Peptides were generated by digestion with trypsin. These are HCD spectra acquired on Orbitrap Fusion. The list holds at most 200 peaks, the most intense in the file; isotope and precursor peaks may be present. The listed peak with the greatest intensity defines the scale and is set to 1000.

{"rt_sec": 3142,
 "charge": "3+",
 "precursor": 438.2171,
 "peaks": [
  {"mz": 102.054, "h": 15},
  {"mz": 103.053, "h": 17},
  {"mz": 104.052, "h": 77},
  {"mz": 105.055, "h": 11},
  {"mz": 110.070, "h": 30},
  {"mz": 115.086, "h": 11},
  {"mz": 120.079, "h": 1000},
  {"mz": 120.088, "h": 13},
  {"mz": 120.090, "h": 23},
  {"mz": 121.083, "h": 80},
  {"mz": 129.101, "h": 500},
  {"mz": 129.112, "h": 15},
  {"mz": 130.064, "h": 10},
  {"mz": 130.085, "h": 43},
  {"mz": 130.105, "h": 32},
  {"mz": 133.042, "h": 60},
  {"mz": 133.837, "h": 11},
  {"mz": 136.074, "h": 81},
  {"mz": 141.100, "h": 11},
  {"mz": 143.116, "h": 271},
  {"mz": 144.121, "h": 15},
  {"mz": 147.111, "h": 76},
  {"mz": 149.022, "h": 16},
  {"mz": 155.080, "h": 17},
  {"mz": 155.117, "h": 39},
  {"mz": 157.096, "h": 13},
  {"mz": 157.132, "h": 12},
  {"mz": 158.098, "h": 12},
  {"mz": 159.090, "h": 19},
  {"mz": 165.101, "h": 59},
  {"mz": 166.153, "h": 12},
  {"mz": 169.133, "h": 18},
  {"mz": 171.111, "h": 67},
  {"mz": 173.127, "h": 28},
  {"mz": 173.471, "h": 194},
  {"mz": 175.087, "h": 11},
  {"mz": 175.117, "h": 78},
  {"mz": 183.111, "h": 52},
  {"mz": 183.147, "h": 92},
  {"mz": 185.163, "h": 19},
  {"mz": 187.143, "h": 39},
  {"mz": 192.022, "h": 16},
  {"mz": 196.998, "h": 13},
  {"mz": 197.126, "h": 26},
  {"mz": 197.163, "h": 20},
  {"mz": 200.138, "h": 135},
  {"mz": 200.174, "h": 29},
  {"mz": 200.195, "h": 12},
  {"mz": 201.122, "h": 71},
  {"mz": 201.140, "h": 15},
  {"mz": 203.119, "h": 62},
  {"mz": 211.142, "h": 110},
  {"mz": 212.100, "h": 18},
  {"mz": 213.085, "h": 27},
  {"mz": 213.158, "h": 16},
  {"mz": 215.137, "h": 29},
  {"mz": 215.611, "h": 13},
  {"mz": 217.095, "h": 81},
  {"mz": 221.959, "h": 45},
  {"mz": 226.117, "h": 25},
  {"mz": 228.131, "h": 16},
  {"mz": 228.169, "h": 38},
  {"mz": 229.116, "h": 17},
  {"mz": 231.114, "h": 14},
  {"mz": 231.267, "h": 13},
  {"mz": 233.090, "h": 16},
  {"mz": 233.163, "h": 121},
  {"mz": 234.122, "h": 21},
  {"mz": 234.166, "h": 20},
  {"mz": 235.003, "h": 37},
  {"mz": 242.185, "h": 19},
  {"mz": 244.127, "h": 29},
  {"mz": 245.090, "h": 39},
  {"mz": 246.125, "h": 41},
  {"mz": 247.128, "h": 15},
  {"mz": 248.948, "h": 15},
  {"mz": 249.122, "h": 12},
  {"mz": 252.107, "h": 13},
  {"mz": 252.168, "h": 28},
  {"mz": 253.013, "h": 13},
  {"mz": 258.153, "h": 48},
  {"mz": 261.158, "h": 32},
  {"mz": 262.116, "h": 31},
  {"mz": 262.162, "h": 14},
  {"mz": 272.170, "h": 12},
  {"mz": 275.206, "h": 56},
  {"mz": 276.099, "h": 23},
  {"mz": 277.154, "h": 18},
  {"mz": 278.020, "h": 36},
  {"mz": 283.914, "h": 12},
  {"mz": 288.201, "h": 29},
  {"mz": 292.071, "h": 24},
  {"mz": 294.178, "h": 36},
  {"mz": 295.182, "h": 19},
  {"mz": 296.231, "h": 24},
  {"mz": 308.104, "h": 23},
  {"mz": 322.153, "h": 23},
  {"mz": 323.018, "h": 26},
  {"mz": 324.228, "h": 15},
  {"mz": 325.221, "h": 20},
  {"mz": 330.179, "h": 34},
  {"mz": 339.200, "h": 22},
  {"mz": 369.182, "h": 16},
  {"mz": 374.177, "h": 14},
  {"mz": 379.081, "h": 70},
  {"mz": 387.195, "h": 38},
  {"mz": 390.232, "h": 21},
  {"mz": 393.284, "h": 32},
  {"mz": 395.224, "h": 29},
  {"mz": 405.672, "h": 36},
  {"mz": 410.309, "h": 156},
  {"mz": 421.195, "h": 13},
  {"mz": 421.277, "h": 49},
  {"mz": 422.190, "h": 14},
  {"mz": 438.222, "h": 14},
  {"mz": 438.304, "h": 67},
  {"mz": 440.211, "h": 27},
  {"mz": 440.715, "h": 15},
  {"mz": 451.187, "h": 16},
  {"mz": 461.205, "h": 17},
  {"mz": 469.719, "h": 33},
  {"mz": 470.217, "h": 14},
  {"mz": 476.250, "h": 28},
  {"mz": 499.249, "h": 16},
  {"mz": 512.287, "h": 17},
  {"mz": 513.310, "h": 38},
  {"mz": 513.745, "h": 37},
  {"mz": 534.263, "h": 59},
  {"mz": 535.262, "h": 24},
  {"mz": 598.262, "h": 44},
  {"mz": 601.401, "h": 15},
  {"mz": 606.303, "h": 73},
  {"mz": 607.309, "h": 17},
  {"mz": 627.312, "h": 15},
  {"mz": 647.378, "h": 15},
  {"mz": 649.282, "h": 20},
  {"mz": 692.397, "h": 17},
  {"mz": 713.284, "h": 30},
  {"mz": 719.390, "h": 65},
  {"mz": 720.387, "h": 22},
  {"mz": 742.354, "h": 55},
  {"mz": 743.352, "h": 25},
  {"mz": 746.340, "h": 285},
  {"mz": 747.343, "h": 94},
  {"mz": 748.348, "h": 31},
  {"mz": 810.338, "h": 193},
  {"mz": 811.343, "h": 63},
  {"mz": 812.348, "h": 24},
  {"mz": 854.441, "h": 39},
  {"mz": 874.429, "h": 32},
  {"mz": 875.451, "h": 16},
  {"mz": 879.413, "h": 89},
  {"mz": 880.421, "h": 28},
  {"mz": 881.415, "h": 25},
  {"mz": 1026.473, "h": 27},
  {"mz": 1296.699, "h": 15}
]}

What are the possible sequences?
1. FNIKPDFEM[+15.9949]R [0.99]

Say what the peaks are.
102.054 [imm. E] | 104.052 [imm. M] | 105.055 [imm. M iso1] | 120.079 [imm. F] | 121.083 [imm. F iso1] | 129.112 [imm. R] | 175.117 [y(1)] | 217.095 [y(3)-H2O(2+)] | 234.122 [a(2)] | 245.090 [b(2)-NH3] | 258.153 [y(2)-CH4SO] | 262.116 [b(2)] | 322.153 [y(2)] | 387.195 [y(3)-CH4SO] | 405.672 [y(6)(2+)] | 461.205 [y(7)-NH3(2+)] | 469.719 [y(7)(2+)] | 470.217 [y(7)(2+) iso1] | 534.263 [y(4)-CH4SO] | 535.262 [y(4)-CH4SO iso1] | 598.262 [y(4)] | 713.284 [y(5)] | 746.340 [y(6)-CH4SO] | 747.343 [y(6)-CH4SO iso1] | 748.348 [y(6)-CH4SO iso2] | 810.338 [y(6)] | 811.343 [y(6) iso1] | 812.348 [y(6) iso2] | 874.429 [y(7)-CH4SO]

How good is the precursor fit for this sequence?
Theoretical m/z 438.2167; mass error +1.0 ppm.